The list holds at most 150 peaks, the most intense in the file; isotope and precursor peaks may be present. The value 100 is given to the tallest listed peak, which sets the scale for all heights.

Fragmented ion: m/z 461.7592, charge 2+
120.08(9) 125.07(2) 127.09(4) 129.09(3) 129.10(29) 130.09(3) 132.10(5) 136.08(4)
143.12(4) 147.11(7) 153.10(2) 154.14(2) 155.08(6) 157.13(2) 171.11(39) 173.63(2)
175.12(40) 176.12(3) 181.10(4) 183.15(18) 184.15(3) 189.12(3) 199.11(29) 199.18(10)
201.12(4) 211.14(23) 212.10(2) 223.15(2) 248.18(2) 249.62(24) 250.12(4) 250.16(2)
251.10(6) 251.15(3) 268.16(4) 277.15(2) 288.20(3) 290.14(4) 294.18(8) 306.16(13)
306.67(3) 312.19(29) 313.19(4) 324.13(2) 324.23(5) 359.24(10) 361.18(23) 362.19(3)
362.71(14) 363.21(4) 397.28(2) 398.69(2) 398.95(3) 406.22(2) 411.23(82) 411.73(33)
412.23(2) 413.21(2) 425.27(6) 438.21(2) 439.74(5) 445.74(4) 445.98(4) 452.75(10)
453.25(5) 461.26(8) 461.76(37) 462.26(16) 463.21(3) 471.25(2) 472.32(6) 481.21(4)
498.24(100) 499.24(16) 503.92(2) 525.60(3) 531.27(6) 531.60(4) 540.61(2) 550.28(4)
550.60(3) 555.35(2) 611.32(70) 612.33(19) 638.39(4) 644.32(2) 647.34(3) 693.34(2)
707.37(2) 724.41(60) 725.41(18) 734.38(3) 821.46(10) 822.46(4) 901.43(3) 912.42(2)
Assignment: TPLIHADR (prob. 99%)
Formula: C40H67N13O12; Precursor mass error: +0.7 ppm; Bonds covered: 7 of 7; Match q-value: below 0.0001; From protein: UDP-N-acetylglucosamine--peptide N-acetylglucosaminyltransferase (ogt-1, O18158); Position in protein: 647-654; Protein's organism: Caenorhabditis elegans
Fragment annotation: 175.12 y1; 290.14 y2; 361.18 y3; 498.24 y4; 249.62 y4^2; 611.32 y5; 306.16 y5^2; 724.41 y6; 362.71 y6^2; 821.46 y7; 411.23 y7^2; 199.11 b2; 312.19 b3; 425.27 b4; 481.21 y4-NH3; 181.10 b2-H2O; 294.18 b3-H2O; 171.11 a2; 397.28 a4; 452.75 p-H2O^2; 461.76 p^2; 183.15 int(PL-CO); 211.14 int(PL); 223.15 int(IH-CO); 251.15 int(IH); 324.13 int(HAD); 324.23 int(PLI); 176.12 y1 isotope; 184.15 int(PL-CO) isotope; 250.12 y4^2 isotope; 306.67 y5^2 isotope; 313.19 b3 isotope; 362.19 y3 isotope; 363.21 y6^2 isotope; 411.73 y7^2 isotope; 462.26 p^2 isotope; 499.24 y4 isotope; 612.33 y5 isotope; 725.41 y6 isotope; 822.46 y7 isotope

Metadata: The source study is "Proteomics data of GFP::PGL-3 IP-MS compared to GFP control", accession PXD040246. The sample was obtained from Caenorhabditis elegans. Recorded for this sample: material: embryos; treatment: heat stress (26 °C); extract: GFP-Trap immunoprecipitation. Digest: trypsin. Tandem mass spectra were obtained on Orbitrap Exploris 480 by means of HCD fragmentation.